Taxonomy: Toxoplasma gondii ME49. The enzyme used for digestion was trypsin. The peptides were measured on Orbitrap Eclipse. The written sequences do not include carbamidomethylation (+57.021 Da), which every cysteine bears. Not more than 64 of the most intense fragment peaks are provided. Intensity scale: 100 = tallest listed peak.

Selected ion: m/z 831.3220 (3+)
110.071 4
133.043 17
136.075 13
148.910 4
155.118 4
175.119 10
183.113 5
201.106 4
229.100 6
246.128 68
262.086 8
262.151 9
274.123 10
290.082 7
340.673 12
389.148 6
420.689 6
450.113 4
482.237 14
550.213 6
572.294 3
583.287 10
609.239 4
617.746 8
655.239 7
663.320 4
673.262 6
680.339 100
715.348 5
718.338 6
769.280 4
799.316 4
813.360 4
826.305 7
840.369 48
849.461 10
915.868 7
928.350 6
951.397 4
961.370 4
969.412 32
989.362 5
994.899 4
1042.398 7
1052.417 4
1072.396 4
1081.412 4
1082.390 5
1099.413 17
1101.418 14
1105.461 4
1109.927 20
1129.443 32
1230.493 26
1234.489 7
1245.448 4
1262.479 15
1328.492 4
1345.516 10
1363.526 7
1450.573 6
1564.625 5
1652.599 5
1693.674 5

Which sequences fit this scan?
CIDDASHENGYTCECPTGYSR
Certainty: almost certain
Other contenders: none close

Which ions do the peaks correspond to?
y6 at 680.339 | a2 at 246.128 | y7 at 840.369 | y8 at 969.412 | y9 at 1129.443 | y10 at 1230.493 | y19++ at 1109.927 | b10 at 1099.413 | a1 at 133.043 | b11 at 1262.479 | y19-NH3++ at 1101.418 | y4 at 482.237 | immonium Y at 136.075 | y6++ at 340.673 | b2 at 274.123 | b12-H2O at 1345.516 | y5 at 583.287 | y1 at 175.119 | y2 at 262.151 | internal TC at 262.086 | b12 at 1363.526 | internal CE at 290.082 | b9 at 1042.398 | y15++ at 915.868 | a11 at 1234.489 | b8 at 928.350 | y12 at 1450.573 | y7++ at 420.689 | b10++ at 550.213 | b12-H2O++ at 673.262 | b3 at 389.148 | y13 at 1564.625 | b14 at 1652.599 | y14 at 1693.674 | b10-NH3 at 1082.390 | internal CEC at 450.113 | b10-H2O at 1081.412 | immonium H at 110.071 | y8-H2O at 951.397 | b11-NH3 at 1245.448 | y17++ at 994.899 | y18++ at 1052.417

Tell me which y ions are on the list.
y1, y2, y4, y5, y6, y7, y8, y9, y10, y12, y13, y14, y15, y17, y18 and y19.

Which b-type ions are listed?
b2, b3, b8, b9, b10, b11, b12 and b14.